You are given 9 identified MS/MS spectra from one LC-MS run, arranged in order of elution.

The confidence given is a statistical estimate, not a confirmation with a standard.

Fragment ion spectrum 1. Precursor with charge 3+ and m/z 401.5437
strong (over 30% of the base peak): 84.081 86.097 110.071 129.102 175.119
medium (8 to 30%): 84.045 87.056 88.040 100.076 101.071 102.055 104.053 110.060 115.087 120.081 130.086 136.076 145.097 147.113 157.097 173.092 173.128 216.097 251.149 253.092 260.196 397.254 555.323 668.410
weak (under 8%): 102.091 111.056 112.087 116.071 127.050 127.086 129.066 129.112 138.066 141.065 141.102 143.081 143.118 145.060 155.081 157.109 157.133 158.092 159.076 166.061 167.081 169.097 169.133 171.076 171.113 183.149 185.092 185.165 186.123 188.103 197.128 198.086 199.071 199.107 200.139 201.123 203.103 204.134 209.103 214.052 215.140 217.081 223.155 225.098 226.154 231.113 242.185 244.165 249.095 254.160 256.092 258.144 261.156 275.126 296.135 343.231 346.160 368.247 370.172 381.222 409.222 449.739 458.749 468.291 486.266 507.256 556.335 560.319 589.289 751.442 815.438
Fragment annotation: 147.113 y1 +K, 260.196 y2 +L, 397.254 y3 +H, 468.291 y4 +A, 555.323 y5 +S, 668.410 y6 +L, 815.438 y7 +M[Oxidation], 458.749 y8++ +T, 173.092 b2 +AT, 129.102 y1-H2O, 130.086 y1-NH3, 242.185 y2-H2O, 751.442 y7-CH4SO, 449.739 y8-H2O++, 507.256 y9-NH3++, 155.081 b2-H2O, 370.172 b4-H2O, 145.097 a2, 296.135 internal SAH, 409.222 internal LSAH, 84.081 K-NH3 immonium, 86.097 L/I immonium, 87.056 N immonium, 104.053 M immonium, 110.071 H immonium
Sequence: ATNTM[Oxidation]LSAHLK (confidence 99%)
Modified residues: oxidation on M5
Elemental formula: C50H87N15O17S
Calculated monoisotopic mass: 1201.6125 Da
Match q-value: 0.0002
Species: Phaeocystis antarctica
Neutral mass: 1201.609 Da

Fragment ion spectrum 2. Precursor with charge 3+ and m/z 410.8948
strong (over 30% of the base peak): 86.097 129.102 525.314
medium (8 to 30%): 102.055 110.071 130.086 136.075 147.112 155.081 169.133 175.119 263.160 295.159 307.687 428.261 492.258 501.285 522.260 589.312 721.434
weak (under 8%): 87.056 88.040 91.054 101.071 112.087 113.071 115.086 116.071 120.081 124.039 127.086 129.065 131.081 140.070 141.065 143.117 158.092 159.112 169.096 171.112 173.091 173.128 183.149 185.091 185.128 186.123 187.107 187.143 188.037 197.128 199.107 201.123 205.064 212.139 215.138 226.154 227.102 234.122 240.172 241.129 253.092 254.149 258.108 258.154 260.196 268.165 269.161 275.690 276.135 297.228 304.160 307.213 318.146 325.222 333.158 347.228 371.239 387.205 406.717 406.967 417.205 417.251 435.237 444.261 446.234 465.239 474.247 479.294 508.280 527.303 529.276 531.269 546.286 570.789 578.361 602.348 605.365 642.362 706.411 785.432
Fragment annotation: 175.119 y1 +R, 435.237 y3 +IM[Oxidation], 492.258 y4 +G, 589.312 y5 +P, 295.159 y5++, 785.432 y7 +PV, 171.112 b2 +LG, 318.146 b3 +M[Oxidation], 642.362 b6 +KPV, 158.092 y1-NH3, 258.154 y2-CH4SO, 371.239 y3-CH4SO, 428.261 y4-CH4SO, 474.247 y4-H2O, 525.314 y5-CH4SO, 263.160 y5-CH4SO++, 721.434 y7-CH4SO, 254.149 b3-CH4SO, 479.294 b5-CH4SO, 578.361 b6-CH4SO, 143.117 a2, 268.165 internal PGI, 325.222 internal KPV, 333.158 internal GM[Oxidation]K, 86.097 L/I immonium, 112.087 R-NH3 immonium
Sequence: LGM[Oxidation]KPVPGIM[Oxidation]R (confidence 99%)
Modified residues: oxidation on M3 and oxidation on M10
Elemental formula: C53H95N15O14S2
Calculated monoisotopic mass: 1229.6624 Da
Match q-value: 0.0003
Species: Phaeocystis antarctica
Neutral mass: 1229.663 Da

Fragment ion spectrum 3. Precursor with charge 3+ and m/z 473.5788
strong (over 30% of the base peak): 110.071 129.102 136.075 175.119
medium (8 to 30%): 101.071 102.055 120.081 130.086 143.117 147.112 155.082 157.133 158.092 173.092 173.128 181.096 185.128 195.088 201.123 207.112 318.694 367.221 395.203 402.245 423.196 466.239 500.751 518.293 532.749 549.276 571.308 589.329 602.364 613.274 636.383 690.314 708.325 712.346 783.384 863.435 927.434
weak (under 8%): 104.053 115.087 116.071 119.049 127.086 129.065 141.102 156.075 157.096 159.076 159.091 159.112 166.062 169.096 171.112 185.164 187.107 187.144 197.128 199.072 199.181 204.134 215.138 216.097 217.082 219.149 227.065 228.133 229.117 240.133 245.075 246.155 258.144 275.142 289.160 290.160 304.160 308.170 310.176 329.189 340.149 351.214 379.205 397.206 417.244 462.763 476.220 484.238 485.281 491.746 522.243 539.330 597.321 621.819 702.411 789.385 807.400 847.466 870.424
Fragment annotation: 175.119 y1 +R, 289.160 y2 +N, 402.245 y3 +L, 549.276 y4 +M[Oxidation], 275.142 y4++, 712.346 y5 +Y, 870.424 y7 +GT, 927.434 y8 +G, 532.749 y9++ +H, 185.128 b2 +LA, 158.092 y1-NH3, 485.281 y4-CH4SO, 863.435 y8-CH4SO, 500.751 y9-CH4SO++, 157.133 a2, 216.097 internal GGT, 308.170 internal AVH, 379.205 internal AAVH, 104.053 M immonium, 110.071 H immonium, 136.075 Y immonium
Sequence: LAAVHGGTYM[Oxidation]LNR (confidence 99%)
Modified residues: oxidation on M10
Elemental formula: C61H99N19O18S
Calculated monoisotopic mass: 1417.7136 Da
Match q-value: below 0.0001
Species: Phaeocystis antarctica
Neutral mass: 1417.715 Da

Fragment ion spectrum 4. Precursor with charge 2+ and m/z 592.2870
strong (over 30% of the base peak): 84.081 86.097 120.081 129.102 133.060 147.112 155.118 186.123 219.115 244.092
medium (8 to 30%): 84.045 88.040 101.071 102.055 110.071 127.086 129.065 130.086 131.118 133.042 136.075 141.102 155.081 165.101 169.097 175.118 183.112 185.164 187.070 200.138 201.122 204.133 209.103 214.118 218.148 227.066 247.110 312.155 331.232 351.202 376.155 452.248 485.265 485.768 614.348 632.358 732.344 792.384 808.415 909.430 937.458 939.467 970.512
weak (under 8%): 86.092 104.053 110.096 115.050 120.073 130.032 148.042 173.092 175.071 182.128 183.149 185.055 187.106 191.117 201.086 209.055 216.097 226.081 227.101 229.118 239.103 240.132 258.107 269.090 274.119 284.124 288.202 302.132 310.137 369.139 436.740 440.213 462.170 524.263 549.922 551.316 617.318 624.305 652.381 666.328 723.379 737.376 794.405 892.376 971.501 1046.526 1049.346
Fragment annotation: 147.112 y1 +K, 204.133 y2 +G, 351.202 y3 +F, 452.248 y4 +T, 551.316 y5 +V, 737.376 y7 +AD, 808.415 y8 +A, 937.458 y9 +E, 247.110 b2 +M[Oxidation]V, 376.155 b3 +E, 129.102 y1-H2O, 130.086 y1-NH3, 186.123 y2-H2O, 187.106 y2-NH3, 183.112 b2-CH4SO, 312.155 b3-CH4SO, 219.115 a2, 258.107 internal AAD, 84.045 E-H2O immonium, 84.081 K-NH3 immonium, 88.040 D immonium, 102.055 E immonium, 104.053 M immonium, 120.081 F immonium
Sequence: M[Oxidation]VEAADVTFGK (confidence 99%)
Modified residues: oxidation on M1
Elemental formula: C51H82N12O18S
Calculated monoisotopic mass: 1182.5591 Da
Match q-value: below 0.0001
Species: Phaeocystis antarctica
Neutral mass: 1182.559 Da

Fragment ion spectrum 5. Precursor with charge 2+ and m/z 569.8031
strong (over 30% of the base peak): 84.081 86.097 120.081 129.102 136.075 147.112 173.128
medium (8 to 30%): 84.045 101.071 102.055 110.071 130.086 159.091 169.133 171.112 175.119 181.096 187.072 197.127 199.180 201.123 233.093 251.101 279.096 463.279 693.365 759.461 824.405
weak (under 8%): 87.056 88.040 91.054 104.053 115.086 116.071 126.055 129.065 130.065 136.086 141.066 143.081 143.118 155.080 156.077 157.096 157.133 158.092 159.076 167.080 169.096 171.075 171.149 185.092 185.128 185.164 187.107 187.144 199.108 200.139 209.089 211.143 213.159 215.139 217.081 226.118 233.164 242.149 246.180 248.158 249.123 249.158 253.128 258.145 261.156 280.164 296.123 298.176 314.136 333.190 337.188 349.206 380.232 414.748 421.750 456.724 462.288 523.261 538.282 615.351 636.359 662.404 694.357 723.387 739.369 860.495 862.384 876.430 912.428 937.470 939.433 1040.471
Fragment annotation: 147.112 y1 +K, 248.158 y2 +T, 349.206 y3 +T, 462.288 y4 +L, 662.404 y6 +SL, 759.461 y7 +P, 380.232 y7++, 860.495 y8 +T, 279.096 b2 +YD, 129.102 y1-H2O, 130.086 y1-NH3, 421.750 y8-H2O++, 251.101 a2, 280.164 internal PSL-H2O, 298.176 internal PSL, 84.081 K-NH3 immonium, 86.097 L/I immonium, 88.040 D immonium, 136.075 Y immonium
Sequence: YDTPSLLTTK (confidence 99%)
Modified residues: none
Elemental formula: C51H83N11O18
Calculated monoisotopic mass: 1137.5918 Da
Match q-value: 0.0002
Species: Phaeocystis antarctica
Neutral mass: 1137.592 Da

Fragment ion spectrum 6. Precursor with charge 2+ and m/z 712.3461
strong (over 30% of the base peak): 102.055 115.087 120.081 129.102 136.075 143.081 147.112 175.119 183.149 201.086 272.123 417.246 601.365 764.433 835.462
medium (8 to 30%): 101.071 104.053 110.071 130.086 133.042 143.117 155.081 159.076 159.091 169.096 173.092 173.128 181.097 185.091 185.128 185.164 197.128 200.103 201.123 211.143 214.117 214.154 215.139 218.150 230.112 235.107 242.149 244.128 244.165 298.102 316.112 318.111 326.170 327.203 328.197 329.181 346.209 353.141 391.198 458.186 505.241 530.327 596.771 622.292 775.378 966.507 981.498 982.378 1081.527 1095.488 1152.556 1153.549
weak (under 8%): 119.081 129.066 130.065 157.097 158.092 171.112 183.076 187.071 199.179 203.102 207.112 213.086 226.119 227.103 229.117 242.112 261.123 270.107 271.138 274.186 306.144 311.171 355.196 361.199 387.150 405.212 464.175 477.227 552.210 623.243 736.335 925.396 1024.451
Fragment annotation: 147.112 y1 +K, 218.150 y2 +A, 346.209 y3 +Q, 417.246 y4 +A, 530.327 y5 +L, 601.365 y6 +A, 764.433 y7 +Y, 835.462 y8 +A, 966.507 y9 +M, 1081.527 y10 +D, 1152.556 y11 +A, 143.081 b2 +AA, 272.123 b3 +E, 458.186 b5 +AD, 129.102 y1-H2O, 130.086 y1-NH3, 201.123 y2-NH3, 328.197 y3-H2O, 329.181 y3-NH3, 115.087 a2, 244.128 a3, 271.138 internal AQA, 298.102 internal EAD-H2O, 306.144 internal AYA, 316.112 internal EAD, 318.111 internal ADM, 387.150 internal AEAD, 101.071 Q immonium, 102.055 E immonium, 104.053 M immonium, 136.075 Y immonium
Sequence: AAEADMAYALAQAK (confidence 99%)
Modified residues: none
Elemental formula: C61H98N16O21S
Calculated monoisotopic mass: 1422.6813 Da
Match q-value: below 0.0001
Species: Phaeocystis antarctica
Neutral mass: 1422.678 Da

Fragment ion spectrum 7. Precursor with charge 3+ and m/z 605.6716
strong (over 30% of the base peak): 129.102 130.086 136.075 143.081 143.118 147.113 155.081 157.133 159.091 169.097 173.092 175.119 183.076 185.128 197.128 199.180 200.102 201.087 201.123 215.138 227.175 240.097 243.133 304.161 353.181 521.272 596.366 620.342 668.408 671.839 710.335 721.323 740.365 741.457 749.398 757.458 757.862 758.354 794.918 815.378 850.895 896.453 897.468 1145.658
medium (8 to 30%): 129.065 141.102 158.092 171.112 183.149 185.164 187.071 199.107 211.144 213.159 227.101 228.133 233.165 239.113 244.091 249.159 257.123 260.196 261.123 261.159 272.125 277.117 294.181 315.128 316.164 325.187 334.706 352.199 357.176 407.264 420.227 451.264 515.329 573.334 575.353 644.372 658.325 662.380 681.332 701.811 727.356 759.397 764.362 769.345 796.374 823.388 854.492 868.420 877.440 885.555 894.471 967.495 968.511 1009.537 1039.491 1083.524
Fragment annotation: 175.119 y1 +R, 515.329 y4 +ILN, 644.372 y5 +E, 757.458 y6 +L, 885.555 y7 +K, 1145.658 y9 +PY, 573.334 y9++, 759.397 y12++ +QDE, 794.918 y13++ +A, 227.175 b2 +IL, 158.092 y1-NH3, 521.272 b9-NH3++, 199.180 a2, 136.075 Y immonium
Sequence: ILAQDEPYKLEILNR (confidence 99%)
Modified residues: none
Elemental formula: C82H135N21O25
Calculated monoisotopic mass: 1813.9938 Da
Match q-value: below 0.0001
Species: Phaeocystis antarctica
Neutral mass: 1813.993 Da

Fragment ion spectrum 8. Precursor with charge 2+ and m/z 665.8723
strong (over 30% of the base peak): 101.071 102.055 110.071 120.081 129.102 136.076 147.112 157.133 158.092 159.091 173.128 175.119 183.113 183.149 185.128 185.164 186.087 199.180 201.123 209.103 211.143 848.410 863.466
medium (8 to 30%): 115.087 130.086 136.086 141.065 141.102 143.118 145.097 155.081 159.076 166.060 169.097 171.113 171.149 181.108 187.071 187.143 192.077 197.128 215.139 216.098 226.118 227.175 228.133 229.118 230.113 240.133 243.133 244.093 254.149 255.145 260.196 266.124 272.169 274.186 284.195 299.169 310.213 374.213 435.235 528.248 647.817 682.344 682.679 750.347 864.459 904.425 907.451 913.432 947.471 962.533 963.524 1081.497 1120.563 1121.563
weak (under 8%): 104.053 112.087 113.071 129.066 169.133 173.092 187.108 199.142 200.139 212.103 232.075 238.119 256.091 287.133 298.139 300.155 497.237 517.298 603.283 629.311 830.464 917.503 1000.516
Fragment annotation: 175.119 y1 +R, 272.169 y2 +P, 435.235 y3 +Y, 863.466 y7, 962.533 y8 +V, 159.076 b2 +GT, 158.092 y1-NH3, 255.145 y2-NH3, 141.065 b2-H2O, 238.119 b3-H2O, 228.133 a3, 102.055 E immonium, 112.087 R-NH3 immonium, 136.076 Y immonium
Sequence: GTPLVSEVLYPR (confidence 99%)
Modified residues: none
Elemental formula: C61H99N15O18
Calculated monoisotopic mass: 1329.7293 Da
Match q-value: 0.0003
Species: Phaeocystis antarctica
Neutral mass: 1329.730 Da

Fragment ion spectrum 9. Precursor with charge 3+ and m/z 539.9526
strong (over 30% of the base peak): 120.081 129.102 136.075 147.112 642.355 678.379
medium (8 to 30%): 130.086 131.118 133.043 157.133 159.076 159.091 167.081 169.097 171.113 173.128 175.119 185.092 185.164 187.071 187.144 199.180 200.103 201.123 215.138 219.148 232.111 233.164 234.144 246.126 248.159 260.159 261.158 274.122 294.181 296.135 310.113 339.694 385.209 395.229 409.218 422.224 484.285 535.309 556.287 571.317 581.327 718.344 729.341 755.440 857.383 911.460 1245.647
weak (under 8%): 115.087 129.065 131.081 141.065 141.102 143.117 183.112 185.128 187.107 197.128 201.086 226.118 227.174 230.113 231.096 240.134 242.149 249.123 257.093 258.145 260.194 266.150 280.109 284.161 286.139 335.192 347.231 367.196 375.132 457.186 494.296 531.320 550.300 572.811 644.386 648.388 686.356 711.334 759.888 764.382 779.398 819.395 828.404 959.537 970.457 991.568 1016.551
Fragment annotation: 147.112 y1 +K, 248.159 y2 +T, 335.192 y3 +S, 422.224 y4 +S, 535.309 y5 +I, 648.388 y6 +L, 991.568 y9 +TEL, 686.356 y13++, 759.888 y14++ +F, 857.383 b8, 970.457 b9 +L, 129.102 y1-H2O, 130.086 y1-NH3, 219.148 a2, 310.113 internal GDH, 120.081 F immonium
Sequence: VFGDHATELLISSTK (confidence 99%)
Modified residues: none
Elemental formula: C72H116N18O24
Calculated monoisotopic mass: 1616.8410 Da
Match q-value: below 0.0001
Species: Phaeocystis antarctica
Neutral mass: 1616.836 Da

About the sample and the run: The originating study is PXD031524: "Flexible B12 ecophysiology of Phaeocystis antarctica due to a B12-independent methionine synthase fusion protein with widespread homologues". The biological source of the sample is Phaeocystis antarctica. The enzyme used for digestion was trypsin. The peptides were measured on Q Exactive.